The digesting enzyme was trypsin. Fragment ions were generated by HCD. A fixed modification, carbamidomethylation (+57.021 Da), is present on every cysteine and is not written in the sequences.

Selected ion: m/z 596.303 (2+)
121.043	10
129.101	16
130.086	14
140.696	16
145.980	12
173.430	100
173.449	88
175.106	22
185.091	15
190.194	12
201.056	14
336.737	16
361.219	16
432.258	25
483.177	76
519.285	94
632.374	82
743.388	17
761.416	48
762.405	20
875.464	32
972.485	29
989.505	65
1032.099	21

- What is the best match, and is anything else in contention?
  {"TTNNELSAVSR": "confident"}

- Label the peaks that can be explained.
  - a2, 175.106
- b2-H2O, 185.091
- y3, 361.219
- y4, 432.258
- y5, 519.285
- y6, 632.374
- y7, 761.416
- y8, 875.464
- y9-NH3, 972.485
- y9, 989.505